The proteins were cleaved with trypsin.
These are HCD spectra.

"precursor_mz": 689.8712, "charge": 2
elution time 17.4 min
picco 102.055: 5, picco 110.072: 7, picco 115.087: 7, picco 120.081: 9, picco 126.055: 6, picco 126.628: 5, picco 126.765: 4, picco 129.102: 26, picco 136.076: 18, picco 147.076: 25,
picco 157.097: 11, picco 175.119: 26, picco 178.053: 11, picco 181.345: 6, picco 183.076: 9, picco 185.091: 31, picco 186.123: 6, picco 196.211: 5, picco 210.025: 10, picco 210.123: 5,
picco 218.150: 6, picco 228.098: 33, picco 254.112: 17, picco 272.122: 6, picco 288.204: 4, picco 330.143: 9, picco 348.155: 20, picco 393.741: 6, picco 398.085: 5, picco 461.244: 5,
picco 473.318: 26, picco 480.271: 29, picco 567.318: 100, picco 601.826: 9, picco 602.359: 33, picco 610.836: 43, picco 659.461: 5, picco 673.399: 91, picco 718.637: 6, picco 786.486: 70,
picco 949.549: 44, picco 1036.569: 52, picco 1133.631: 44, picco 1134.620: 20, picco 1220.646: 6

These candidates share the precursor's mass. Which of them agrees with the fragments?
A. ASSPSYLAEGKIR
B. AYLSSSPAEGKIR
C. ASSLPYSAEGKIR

A

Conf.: confident, 99%
Labelled peaks: 175.12 is y1, 288.20 is y2, 473.32 is y4, 602.36 is y5, 673.40 is y6, 786.49 is y7, 393.74 is y7++, 949.55 is y8, 1036.57 is y9, 1133.63 is y10, 567.32 is y10++, 1220.65 is y11, 610.84 is y11++, 601.83 is y11-H2O++, 228.10 is b3-H2O, 157.10 is int SP-CO, 185.09 is int SP, 186.12 is int GK, 254.11 is int SSP-H2O, 272.12 is int SSP, 330.14 is int PSY-H2O, 348.16 is int PSY, 102.06 is imm. E, 136.08 is imm. Y